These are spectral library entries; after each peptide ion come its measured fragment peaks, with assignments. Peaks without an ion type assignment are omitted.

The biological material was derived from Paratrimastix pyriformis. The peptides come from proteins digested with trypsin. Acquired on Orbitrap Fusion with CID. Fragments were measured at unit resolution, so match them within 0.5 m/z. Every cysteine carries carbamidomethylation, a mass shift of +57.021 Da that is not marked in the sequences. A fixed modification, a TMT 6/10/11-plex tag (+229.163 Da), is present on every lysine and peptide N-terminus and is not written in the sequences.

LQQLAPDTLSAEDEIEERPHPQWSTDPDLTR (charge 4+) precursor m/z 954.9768
389.35 / 11 <y3>
599.34 / 9 <b3>
600.27 / 3 <b3 isotope>
601.36 / 48 <y5>
602.28 / 15 <y5 isotope>
658.31 / 7 <y11++>
712.48 / 10 <b4>
783.46 / 41 <b5>
784.61 / 10 <b5 isotope>
904.48 / 5 <y8>
918.12 / 5 <y15++>
982.43 / 5 <y16++>
995.51 / 4 <b7>
1012.50 / 12 <y26+++>
1073.22 / 100 <b26+++>
1090.54 / 7 <y9>
1096.67 / 5 <b8>
1097.78 / 2 <b8 isotope>
1103.48 / 5 <y18++>
1134.60 / 4 <b18++>
1143.89 / 13 <b28+++>
1209.69 / 4 <b9>
1225.94 / 13 <y20++>
1304.89 / 18 <y22++>
1315.70 / 3 <y11>
Assignment confidence: secure